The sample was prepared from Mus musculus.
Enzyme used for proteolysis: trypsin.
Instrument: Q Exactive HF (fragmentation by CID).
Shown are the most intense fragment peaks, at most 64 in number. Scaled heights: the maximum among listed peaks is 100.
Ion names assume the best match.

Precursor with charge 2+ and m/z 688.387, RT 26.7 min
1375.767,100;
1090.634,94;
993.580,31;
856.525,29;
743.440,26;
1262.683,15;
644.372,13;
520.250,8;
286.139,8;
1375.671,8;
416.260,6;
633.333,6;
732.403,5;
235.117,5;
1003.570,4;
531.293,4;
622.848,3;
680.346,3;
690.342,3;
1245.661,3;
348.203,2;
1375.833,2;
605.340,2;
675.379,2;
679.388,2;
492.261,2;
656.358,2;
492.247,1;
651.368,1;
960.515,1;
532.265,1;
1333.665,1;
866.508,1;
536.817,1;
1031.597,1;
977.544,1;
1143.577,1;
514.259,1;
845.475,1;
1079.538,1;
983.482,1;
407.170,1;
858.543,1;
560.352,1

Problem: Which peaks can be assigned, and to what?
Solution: y3 +QLR = 416.260 | y4 +D = 531.293 | y5 +L = 644.372 | y6 +V = 743.440 | y7 +L = 856.525 | y8 +H = 993.580 | y9 +P = 1090.634 | y10 +D(cam) = 1262.683 | b2 +LD(cam) = 286.139 | b4 +PH = 520.250 | b5 +L = 633.333 | b6 +V = 732.403 | b8 +LD = 960.515 | y4-NH3 = 514.259 | y9-H2O²⁺ = 536.817 | y10-NH3 = 1245.661 | a5 = 605.340 | parent-H2O²⁺ = 679.388 | parent = 1375.767 | int PH = 235.117 | int PHL = 348.203 | int PHLVL = 560.352 | int PHLVLD = 675.379

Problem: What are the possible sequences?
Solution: LD(cam)PHLVLDQLR
P(correct): 85%
Other possibilities: anything else (15%)

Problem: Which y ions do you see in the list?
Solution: y3, y4, y5, y6, y7, y8, y9 and y10.

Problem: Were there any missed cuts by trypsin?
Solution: Missed sites: 0.